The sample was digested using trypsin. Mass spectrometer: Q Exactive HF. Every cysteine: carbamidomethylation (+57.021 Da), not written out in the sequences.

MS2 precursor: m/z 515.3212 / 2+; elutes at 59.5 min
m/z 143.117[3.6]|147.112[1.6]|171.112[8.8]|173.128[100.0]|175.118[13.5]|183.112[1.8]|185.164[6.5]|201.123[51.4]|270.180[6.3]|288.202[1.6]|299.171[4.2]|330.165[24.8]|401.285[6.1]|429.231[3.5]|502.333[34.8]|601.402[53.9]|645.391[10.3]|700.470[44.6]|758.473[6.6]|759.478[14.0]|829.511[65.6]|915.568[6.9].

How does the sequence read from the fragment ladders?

The precursor appears at m/z 515.3212 with charge 2+; its neutral mass is 1028.628 Da.

The y series is read from the C-terminus and starts from water plus a proton (19.018):
y1 175.118: +156.100 = R
y2 288.202: +113.084 = L/I
y3 401.285: +113.083 = L/I
y4 502.333: +101.048 = T
y5 601.402: +99.069 = V
y6 700.470: +99.068 = V
y7 829.511: +129.041 = E
End of the y ladder to MH+: 200.12 = tentatively L/I + S, or T + V, order unknown

From the N-terminus, the b series, with one proton (1.007) as its origin:
b2 201.123: +200.116 = tentatively L/I + S, or T + V, order unknown
b3 330.165: +129.042 = E
b4 429.231: +99.066 = V

Sequence with mass gaps: (200.116 Da)EVVTLLR. Read L as L or I.

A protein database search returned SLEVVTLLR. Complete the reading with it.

SL accounts for the 200.116 gap (calc. 200.116).
Its calculated mass is 1028.623 Da, and the precursor gives 1028.628.

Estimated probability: 0.99
Ions assigned:
ion	m/z
a2	173.128
y1	175.118
b2-H2O	183.112
b2	201.123
y2	288.202
b3	330.165
y3	401.285
b4	429.231
y4	502.333
y5	601.402
y6	700.470
y7	829.511